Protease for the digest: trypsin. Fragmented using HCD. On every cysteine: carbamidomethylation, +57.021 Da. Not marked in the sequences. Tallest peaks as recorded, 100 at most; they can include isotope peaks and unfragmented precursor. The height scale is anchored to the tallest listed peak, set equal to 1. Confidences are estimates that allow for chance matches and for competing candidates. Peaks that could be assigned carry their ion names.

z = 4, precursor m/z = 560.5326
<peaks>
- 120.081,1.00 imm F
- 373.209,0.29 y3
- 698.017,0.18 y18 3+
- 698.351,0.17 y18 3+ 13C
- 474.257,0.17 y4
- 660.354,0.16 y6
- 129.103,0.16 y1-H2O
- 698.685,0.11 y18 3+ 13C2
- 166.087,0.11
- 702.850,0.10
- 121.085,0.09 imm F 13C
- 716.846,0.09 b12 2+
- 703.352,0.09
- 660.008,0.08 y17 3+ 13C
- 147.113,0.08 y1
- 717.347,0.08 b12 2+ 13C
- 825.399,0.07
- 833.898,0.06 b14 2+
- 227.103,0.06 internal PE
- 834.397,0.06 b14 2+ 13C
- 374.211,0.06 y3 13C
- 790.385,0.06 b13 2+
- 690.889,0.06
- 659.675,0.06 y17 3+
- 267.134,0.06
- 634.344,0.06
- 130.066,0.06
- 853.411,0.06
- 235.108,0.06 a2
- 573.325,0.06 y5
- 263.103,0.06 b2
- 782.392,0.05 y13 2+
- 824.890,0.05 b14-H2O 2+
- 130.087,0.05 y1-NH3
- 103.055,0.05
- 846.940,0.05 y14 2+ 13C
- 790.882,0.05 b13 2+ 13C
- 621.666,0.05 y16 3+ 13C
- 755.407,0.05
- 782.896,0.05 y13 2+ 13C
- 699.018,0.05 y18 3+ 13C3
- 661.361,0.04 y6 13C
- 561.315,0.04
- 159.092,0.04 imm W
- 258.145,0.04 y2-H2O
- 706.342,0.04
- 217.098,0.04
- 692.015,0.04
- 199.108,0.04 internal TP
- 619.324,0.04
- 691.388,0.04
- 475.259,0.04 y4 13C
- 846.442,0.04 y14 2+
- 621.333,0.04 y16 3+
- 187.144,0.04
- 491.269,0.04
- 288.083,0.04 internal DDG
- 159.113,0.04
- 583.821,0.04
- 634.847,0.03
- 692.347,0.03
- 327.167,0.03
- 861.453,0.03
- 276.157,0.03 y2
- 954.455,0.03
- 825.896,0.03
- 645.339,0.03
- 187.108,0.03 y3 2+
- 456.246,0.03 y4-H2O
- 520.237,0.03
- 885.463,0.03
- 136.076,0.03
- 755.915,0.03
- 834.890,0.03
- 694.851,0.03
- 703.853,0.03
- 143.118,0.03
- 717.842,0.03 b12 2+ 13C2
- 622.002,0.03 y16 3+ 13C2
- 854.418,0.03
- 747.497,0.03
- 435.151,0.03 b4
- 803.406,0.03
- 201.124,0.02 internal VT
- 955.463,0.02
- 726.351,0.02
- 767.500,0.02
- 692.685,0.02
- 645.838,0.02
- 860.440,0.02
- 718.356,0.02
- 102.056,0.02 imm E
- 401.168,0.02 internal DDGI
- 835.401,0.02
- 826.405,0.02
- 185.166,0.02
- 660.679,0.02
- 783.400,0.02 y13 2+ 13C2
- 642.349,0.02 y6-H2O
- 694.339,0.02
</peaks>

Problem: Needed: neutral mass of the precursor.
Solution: It comes to 2238.101 Da, via (m/z − 1.00728) × 4.

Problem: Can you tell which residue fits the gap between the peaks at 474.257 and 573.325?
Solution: A residue mass of 99.068, that of valine (V), matches the observed gap of 99.068.

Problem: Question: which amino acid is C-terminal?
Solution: It is lysine (K).

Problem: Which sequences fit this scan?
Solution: FDDGIKLDREGWFSVTPEK (near certain, 99%)

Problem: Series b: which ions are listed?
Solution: b2, b4, b12, b13 and b14.

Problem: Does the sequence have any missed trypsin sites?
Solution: 2 in total, after K6 and R9.

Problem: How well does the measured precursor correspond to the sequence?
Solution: With a calculated m/z of 560.5312, the error comes to +2.5 ppm.